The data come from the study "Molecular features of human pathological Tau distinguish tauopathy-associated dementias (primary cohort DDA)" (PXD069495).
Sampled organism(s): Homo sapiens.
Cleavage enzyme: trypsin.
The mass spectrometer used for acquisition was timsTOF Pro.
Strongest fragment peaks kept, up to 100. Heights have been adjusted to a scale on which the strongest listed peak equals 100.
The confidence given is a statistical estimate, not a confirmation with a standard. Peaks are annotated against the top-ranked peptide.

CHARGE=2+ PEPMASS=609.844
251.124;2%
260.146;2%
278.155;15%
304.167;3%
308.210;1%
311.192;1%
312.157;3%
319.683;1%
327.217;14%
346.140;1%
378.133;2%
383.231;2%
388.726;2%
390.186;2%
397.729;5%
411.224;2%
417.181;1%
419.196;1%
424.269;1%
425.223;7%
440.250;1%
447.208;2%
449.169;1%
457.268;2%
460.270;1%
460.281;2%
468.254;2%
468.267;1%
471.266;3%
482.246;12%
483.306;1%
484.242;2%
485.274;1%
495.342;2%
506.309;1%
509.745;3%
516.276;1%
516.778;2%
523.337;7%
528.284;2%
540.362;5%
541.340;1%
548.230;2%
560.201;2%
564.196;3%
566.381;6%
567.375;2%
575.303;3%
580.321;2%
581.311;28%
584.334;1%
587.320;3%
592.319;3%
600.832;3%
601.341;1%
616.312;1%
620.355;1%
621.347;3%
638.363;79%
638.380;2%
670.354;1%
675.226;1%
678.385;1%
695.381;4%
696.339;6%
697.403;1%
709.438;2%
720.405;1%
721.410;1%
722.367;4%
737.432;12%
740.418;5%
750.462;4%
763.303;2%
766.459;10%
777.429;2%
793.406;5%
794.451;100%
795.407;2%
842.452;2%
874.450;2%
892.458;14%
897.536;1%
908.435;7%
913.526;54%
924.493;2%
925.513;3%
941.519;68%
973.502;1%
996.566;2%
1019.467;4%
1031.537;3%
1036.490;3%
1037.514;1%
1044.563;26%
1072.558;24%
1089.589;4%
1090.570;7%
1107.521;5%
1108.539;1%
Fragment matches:
* 794.451 = b8
* 638.363 = b6
* 941.519 = b9
* 913.526 = a9
* 581.311 = y5
* 1044.563 = a10
* 1072.558 = b10
* 278.155 = y2
* 327.217 = b3
* 892.458 = y8
* 482.246 = y4
* 737.432 = b7
* 766.459 = a8
* 425.223 = y3
* 523.337 = b5
* 696.339 = y6
* 397.729 = b8^2
* 600.832 = precursor-18^2
* 621.347 = b6-17
* 1031.537 = y9-17
* 312.157 = internal PVD
* 304.167 = internal VGF
* 471.266 = b9^2
* 468.254 = internal RPVD
* 795.407 = y7
* 874.450 = y8-18
* 777.429 = b8-17
* 924.493 = b9-17
* 709.438 = a7
* 388.726 = b8-18^2
* 411.224 = internal PVDV
* 495.342 = a5
* 419.196 = internal DVGF
* 620.355 = b6-18
* 720.405 = b7-17
* 516.276 = y9-17^2
* 506.309 = b5-17
* 319.683 = b6^2
* 424.269 = b4
Suggested sequence: GLRPVDVGFMK
Assignment confidence: confident
PTMs: none; Chemical formula: C55H91N15O14S; Calculated mass: 1217.6591 Da; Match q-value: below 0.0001; Protein: Septin-5 (SEPTIN5, Q99719); Protein positions: 166-176; Observed mass: 1217.673 Da; Peptide ends: one end was not made by the enzyme